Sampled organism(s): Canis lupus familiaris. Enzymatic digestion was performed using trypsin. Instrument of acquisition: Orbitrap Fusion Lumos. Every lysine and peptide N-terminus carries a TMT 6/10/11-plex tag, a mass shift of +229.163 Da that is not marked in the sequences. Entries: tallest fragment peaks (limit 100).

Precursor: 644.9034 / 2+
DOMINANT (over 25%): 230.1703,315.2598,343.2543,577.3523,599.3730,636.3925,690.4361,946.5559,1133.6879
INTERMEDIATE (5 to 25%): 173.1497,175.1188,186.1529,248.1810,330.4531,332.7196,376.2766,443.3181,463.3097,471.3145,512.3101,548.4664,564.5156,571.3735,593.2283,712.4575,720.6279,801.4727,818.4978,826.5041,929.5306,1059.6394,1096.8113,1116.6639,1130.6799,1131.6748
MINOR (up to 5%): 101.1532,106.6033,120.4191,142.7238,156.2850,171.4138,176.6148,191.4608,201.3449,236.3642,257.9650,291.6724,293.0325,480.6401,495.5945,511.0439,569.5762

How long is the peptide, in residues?
Peptide length = 7 residues.

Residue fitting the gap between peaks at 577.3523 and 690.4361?
They sit 113.0838 apart, and that matches leucine or isoleucine (L/I) (residue mass 113.0841).

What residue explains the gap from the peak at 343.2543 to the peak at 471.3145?
The match is glutamine (Q): gap 128.0602, residue mass 128.0586.

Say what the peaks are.
y(1)	376.2766
y(2)	463.3097
y(3)	577.3523
y(4)	690.4361
y(5)	818.4978
y(6)	946.5559
b(1)	343.2543
b(2)	471.3145
b(3)	599.3730
b(4)	712.4575
b(5)	826.5041
y(5)-NH3	801.4727
y(6)-NH3	929.5306
a(1)	315.2598
a(2)	443.3181
a(3)	571.3735
precursor-NH3^2+	636.3925
tag ion	230.1703

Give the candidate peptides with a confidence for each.
IQQLNSK - 0.99

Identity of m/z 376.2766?
What appears at m/z 376.2766 is y(1), namely the last residue (K), charge 1+.

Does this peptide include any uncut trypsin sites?
No site was missed.